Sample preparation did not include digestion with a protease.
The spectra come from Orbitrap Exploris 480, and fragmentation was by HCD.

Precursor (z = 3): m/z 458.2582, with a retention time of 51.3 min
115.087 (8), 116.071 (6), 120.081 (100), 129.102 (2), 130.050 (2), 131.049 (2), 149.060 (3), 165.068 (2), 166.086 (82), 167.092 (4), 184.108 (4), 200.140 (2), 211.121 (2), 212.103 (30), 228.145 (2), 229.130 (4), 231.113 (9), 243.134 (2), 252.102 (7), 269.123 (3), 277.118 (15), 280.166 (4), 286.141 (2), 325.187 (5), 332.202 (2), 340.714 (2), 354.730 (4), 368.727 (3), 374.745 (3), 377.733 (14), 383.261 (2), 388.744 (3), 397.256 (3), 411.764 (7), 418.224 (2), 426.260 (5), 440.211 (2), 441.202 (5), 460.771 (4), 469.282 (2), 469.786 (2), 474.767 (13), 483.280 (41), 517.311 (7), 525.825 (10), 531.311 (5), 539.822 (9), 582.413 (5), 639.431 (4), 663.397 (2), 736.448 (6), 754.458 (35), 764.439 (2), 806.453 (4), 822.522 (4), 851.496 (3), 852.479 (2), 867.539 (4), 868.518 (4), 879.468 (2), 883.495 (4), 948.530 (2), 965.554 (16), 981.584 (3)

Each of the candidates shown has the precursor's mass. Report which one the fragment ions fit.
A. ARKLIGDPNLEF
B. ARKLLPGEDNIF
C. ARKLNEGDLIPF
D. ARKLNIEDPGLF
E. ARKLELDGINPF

The answer is A, ARKLIGDPNLEF.

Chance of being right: 99%
Peak annotations: imm(F) 120.08, y1 166.09, b9 2+ 483.28, b7 754.46, int PN 212.10, b9 965.55, y2-H2O 277.12, b7 2+ 377.73, b9-NH3 2+ 474.77, b10 2+ 539.82, b7-H2O 736.45, b8 2+ 426.26, int PNL 325.19, b10-NH3 2+ 531.31, b5 582.41, b6 639.43, int PN-CO 184.11, b7-H2O 2+ 368.73, b9-NH3 948.53, b2 228.15, int LE 243.13, b2-NH3 211.12, int IGD 286.14, int DPNL 440.21